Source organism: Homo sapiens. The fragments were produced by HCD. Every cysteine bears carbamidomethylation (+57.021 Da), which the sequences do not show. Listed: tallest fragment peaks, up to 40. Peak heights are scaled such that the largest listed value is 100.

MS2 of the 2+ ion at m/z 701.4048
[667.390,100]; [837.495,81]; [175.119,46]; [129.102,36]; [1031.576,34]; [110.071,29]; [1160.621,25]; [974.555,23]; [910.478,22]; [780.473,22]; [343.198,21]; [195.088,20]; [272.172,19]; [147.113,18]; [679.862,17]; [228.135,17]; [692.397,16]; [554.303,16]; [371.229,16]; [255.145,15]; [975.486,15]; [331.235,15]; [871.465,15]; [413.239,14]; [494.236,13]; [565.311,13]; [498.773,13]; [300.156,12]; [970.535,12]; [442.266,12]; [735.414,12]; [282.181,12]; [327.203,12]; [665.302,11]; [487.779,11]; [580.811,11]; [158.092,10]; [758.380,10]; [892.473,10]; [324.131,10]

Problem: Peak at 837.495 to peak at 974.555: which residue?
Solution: The step is 137.060; histidine (H) has residue mass 137.059 and matches it.

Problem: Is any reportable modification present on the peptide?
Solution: Negative.

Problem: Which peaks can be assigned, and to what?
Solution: 175.119 (y(1) +R), 272.172 (y(2) +P), 667.390 (y(6)), 780.473 (y(7) +L), 837.495 (y(8) +G), 974.555 (y(9) +H), 487.779 (y(9)^2), 1031.576 (y(10) +G), 1160.621 (y(11) +E), 580.811 (y(11)^2), 371.229 (b(3) +KLE), 565.311 (b(5) +GH), 735.414 (b(7) +GL), 158.092 (y(1)-NH3), 255.145 (y(2)-NH3), 692.397 (parent-H2O^2), 195.088 (int(GH)), 228.135 (int(NL)), 282.181 (int(LPA)), 300.156 (int(LEG)), 324.131 (int(EGH)), 110.071 (immonium H)

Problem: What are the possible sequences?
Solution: KLEGHGLPANLPR 0.99

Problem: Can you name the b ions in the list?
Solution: b3, b5 and b7.

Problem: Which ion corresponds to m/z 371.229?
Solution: The ion observed at m/z 371.229 is b(3). It represents the first 3 residues (KLE), charge 1+.

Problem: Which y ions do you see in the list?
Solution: y1, y2, y6, y7, y8, y9, y10 and y11.